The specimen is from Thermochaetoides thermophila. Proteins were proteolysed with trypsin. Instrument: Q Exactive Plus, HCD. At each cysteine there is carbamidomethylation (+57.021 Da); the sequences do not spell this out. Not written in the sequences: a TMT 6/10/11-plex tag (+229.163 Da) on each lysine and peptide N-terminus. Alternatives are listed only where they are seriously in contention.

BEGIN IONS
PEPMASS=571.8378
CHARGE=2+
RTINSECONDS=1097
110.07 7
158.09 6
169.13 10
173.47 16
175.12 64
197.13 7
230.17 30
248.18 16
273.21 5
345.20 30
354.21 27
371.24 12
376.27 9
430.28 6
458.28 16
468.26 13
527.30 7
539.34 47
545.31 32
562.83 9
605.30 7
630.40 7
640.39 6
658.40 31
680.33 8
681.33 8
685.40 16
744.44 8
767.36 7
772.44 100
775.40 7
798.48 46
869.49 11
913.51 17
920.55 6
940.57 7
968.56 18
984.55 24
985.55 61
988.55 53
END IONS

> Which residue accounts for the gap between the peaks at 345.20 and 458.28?
The separation is 113.08, consistent with leucine or isoleucine (L/I) at residue mass 113.08.

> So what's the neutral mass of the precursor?
1141.661 Da, which is the difference m/z − 1.00728 multiplied by 2.

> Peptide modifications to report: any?
No, there is none to report.

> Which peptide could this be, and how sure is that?
DLSINPVR, 99%

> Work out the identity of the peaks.
y_1-17: 158.09
internal-PV-28: 169.13
y_1: 175.12
internal-PV: 197.13
cleaved tag: 230.17
b_1: 345.20
y_3-17: 354.21
y_3: 371.24
a_2: 430.28
b_2: 458.28
y_4-17: 468.26
b_3-18: 527.30
b_3: 545.31
prec-18^2: 562.83
a_4: 630.40
b_4-18: 640.39
b_4: 658.40
y_6: 685.40
a_5: 744.44
b_5: 772.44
y_7: 798.48
b_6: 869.49
a_7: 940.57
b_7: 968.56

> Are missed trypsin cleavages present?
Missed cleavages: none.

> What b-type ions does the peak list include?
b1, b2, b3, b4, b5, b6 and b7.